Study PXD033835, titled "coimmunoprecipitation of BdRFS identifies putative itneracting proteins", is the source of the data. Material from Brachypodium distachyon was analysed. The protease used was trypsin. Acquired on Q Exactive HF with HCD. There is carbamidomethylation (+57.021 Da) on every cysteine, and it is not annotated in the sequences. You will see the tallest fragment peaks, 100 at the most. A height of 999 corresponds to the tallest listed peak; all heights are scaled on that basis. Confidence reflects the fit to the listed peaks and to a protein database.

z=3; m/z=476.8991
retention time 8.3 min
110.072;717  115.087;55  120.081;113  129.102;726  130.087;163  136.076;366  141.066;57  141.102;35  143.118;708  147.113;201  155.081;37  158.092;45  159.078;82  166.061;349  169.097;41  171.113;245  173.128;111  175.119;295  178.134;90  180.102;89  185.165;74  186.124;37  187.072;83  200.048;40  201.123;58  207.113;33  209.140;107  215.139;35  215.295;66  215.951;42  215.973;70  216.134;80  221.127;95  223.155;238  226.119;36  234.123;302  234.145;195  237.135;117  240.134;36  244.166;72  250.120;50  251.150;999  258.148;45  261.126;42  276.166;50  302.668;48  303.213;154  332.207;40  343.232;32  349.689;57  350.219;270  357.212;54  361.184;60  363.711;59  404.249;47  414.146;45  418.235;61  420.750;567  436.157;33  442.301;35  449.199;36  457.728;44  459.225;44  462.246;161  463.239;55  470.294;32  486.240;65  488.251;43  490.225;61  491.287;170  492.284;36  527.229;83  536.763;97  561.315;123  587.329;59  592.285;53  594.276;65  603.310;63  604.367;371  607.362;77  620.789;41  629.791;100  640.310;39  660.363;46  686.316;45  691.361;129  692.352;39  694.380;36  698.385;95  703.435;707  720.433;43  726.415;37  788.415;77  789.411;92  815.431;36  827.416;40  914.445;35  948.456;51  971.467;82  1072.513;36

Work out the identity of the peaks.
{"175.119": "y1", "276.166": "y2", "462.246": "y3", "561.315": "y4", "349.689": "y5(2+)", "827.416": "y6", "914.445": "y7", "457.728": "y7(2+)", "971.467": "y8", "486.240": "y8(2+)", "1072.513": "y9", "536.763": "y9(2+)", "594.276": "y10(2+)", "629.791": "y11(2+)", "171.113": "b2", "158.092": "y1-NH3", "620.789": "y11-H2O(2+)", "143.118": "a2", "110.072": "immonium H"}

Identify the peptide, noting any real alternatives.
AVADTGSEHVWTR (confidence 99%)

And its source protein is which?
Peptidase A1 domain-containing protein (LOC104583891, I1IFX1), residues 115 to 127.

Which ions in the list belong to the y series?
y1, y2, y3, y4, y5, y6, y7, y8, y9, y10 and y11.

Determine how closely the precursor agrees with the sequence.
The calculated value is m/z 476.9004, and the resulting error is -2.7 ppm.